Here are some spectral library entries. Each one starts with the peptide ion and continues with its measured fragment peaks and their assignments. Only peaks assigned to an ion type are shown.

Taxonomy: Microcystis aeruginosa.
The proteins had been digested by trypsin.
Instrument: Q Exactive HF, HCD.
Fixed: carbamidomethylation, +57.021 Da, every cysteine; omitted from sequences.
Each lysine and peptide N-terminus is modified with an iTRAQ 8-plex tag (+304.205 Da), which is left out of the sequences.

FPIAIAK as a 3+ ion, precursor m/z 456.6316
157.133 = 137 = int. IA-CO
183.149 = 91 = int. PI-CO
185.129 = 52 = int. IA
211.144 = 49 = int. PI
282.181 = 46 = int. PIA
305.208 = 122 = cleaved tag
424.282 = 117 = a1
451.318 = 242 = y1
452.276 = 999 = b1
522.351 = 271 = y2
549.329 = 33 = b2
634.420 = 33 = a3
635.433 = 52 = y3
662.414 = 126 = b3
706.470 = 50 = y4
733.451 = 93 = b4
P(correct): 99%

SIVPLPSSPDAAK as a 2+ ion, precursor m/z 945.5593
183.149 = 46 = int. PL-CO
211.144 = 48 = int. PL
284.124 = 39 = int. PDA
305.209 = 182 = cleaved tag
355.160 = 30 = int. PDAA
364.247 = 48 = a1
392.240 = 858 = b1
451.315 = 397 = y1
477.330 = 296 = a2
484.202 = 54 = int. PSSPD
487.314 = 417 = b2-H2O
505.325 = 944 = b2
522.352 = 140 = y2
538.794 = 58 = y8²⁺
576.399 = 233 = a3
586.382 = 79 = b3-H2O
593.388 = 307 = y3
604.393 = 999 = b3
701.445 = 54 = b4
786.539 = 61 = a5
805.467 = 257 = y5
814.530 = 204 = b5
892.500 = 69 = y6
979.523 = 32 = y7
1076.584 = 384 = y8
1286.724 = 324 = y10
P(correct): 99%